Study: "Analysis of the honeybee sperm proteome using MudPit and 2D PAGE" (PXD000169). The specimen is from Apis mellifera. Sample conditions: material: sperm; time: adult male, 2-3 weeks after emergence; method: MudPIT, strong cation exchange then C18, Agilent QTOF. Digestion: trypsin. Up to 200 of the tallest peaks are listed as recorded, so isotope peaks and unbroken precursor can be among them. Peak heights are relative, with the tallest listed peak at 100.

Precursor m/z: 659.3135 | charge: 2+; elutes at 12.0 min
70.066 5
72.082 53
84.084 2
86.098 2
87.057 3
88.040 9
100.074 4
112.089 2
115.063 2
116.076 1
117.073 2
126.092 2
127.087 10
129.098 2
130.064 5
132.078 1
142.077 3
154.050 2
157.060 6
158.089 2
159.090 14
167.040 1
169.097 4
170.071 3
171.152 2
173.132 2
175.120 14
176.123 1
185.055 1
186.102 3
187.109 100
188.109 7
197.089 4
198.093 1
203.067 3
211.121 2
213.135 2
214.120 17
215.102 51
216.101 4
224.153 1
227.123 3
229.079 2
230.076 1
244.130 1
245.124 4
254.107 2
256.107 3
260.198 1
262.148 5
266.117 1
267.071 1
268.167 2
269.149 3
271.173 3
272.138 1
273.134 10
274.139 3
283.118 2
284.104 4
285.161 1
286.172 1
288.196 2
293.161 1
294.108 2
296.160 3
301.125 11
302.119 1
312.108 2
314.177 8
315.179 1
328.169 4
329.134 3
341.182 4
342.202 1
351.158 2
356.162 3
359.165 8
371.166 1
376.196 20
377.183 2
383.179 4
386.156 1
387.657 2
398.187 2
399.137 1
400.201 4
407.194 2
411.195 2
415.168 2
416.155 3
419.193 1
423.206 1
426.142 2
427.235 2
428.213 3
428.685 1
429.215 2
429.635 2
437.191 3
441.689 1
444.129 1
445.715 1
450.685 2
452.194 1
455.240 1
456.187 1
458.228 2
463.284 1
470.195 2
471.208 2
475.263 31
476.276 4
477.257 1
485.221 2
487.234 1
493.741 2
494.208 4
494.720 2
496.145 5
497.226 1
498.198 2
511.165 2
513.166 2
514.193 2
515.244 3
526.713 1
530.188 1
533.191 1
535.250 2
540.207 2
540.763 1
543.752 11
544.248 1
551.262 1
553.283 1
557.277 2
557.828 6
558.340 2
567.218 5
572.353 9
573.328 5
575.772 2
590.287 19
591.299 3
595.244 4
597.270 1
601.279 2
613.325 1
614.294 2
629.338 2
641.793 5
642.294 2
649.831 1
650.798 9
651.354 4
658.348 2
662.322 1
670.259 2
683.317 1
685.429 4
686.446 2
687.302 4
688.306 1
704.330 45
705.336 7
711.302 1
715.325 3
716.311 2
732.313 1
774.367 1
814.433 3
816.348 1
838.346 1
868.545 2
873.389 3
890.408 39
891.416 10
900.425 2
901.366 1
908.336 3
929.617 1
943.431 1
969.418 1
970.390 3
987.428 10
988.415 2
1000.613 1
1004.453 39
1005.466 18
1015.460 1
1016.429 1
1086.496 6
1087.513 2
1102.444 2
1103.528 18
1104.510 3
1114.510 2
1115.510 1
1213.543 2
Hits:
1) DVVNWNDVNSR [0.99]
Error: +1.2 ppm
Share of listed intensity explained: 68%
Cleavages seen: 9 of 10
Species: Apis mellifera
Specificity: one end was not made by the enzyme
Residues the ladder does not order: D1-V2
Matched peaks: immonium V (72.082); immonium N (87.057); a1 (88.040); immonium R-NH3 (112.089); y1-NH3 (158.089); immonium W (159.090); y1 (175.120); y1 13C (176.123); a2 (187.109); a2 13C (188.109); b2-H2O (197.089); b2-H2O 13C (198.093); VN internal (214.120); b2 (215.102); ND internal (230.076); y2-NH3 (245.124); y2 (262.148); NW-CO internal (273.134); NW-CO internal 13C (274.139); a3 (286.172); b3-H2O (296.160); NW internal (301.125); b3 (314.177); b3 13C (315.179); y3-NH3 (359.165); y3 (376.196); VNW internal (400.201); b4-NH3 (411.195); NWN internal (415.168); WND internal (416.155); b4 (428.213); b4 13C (429.215); y7-NH3++ (437.191); y7++ (445.715); y4-NH3 (458.228); y4 (475.263); y8-NH3++ (494.208); y9-NH3++ (543.752); y9-NH3++ 13C (544.248); y5 (590.287); y5 13C (591.299); b5-NH3 (597.270); b5 (614.294); precursor-NH3++ (650.798); y6-NH3 (687.302); y6-NH3 13C (688.306); y6 (704.330); y6 13C (705.336); b6-NH3 (711.302); y7-NH3 (873.389); y7 (890.408); y7 13C (891.416); y8-NH3 (987.428); y8-NH3 13C (988.415); y8 (1004.453); y8 13C (1005.466); y9-NH3 (1086.496); y9-NH3 13C (1087.513); y9 (1103.528)